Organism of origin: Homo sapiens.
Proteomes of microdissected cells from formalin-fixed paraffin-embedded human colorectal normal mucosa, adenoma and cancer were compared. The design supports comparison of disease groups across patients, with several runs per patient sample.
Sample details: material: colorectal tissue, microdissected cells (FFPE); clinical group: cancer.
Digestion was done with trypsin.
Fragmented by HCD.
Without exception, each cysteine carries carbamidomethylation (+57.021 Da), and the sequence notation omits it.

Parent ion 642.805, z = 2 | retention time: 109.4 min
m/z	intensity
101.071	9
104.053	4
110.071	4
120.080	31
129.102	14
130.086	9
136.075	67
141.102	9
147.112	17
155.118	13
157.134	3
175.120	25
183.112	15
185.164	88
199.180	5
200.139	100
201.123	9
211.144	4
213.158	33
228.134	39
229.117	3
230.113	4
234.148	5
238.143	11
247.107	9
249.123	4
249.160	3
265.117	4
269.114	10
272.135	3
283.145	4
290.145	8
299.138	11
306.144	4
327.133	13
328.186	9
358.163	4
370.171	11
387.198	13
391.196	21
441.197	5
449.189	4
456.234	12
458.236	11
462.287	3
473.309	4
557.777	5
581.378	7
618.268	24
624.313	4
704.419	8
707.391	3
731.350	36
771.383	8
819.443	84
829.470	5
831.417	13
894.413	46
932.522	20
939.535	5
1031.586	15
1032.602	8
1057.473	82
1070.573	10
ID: NIYYLCAPN[Deamidated]R 0.99
Mods: deamidation on N9; Theoretical neutral mass: 1283.5969 Da; Bonds covered: 8 of 9; From protein: Heat shock protein 75 kDa, mitochondrial (TRAP1, Q12931); Protein positions: 496-505; Order not fixed by the main ion series: N1-I2
Peak assignments:
y1: 175.120
y2: 290.145
y3: 387.198
y4: 458.236
y5: 618.268
y6: 731.350
y7: 894.413
y8: 1057.473
b2: 228.134
b3: 391.196
y2-H2O: 272.135
y3-NH3: 370.171
a2: 200.139
internal-YY-CO: 299.138
internal-YY: 327.133
immonium Y: 136.075